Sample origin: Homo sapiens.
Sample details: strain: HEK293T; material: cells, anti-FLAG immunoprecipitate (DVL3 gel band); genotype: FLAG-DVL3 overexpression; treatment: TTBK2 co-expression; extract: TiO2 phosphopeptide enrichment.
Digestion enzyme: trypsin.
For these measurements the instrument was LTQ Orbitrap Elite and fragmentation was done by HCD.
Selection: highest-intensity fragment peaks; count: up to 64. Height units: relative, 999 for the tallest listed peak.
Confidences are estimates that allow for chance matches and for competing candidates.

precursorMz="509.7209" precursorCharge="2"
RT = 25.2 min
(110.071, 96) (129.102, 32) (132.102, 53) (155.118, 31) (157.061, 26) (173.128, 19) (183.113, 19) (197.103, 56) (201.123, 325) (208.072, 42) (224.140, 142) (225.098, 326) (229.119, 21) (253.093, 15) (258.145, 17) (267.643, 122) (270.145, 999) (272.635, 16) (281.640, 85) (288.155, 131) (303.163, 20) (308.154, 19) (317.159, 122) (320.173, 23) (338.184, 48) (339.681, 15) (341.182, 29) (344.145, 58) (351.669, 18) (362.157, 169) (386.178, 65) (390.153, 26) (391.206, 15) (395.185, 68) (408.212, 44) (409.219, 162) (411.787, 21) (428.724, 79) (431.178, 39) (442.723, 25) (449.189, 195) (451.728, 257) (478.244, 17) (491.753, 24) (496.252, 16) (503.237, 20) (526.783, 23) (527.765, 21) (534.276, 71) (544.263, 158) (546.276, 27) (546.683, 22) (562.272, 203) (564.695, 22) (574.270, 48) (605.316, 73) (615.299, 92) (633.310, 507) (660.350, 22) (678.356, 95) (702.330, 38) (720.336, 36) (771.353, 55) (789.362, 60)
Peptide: SHHSLASS[Phospho]L (confidence 0.70); else SHHSLAS[Phospho]SL (confidence 0.25)
Same sequence; the site is what is uncertain.
Taxon: Homo sapiens
Matched peaks for the first candidate: H immonium 110.071, y1+ 132.102, a2+ 197.103, y2-H3PO4+ 201.123, b2+ 225.098, b5-H2O++ 272.635, b5++ 281.640, y3-H3PO4+ 288.155, b6-H2O++ 308.154, b6++ 317.159, HSL-H2O internal 320.173, HSL internal 338.184, b3-H2O+ 344.145, b7-H2O++ 351.669, b3+ 362.157, b8-H3PO4++ 395.185, HSLA internal 409.219, b4-H2O+ 431.178, b4+ 449.189, a5+ 534.276, b5-H2O+ 544.263, b5+ 562.272, a6+ 605.316, b6-H2O+ 615.299, b6+ 633.310, b7-H2O+ 702.330, b7+ 720.336, b8-H3PO4+ 789.362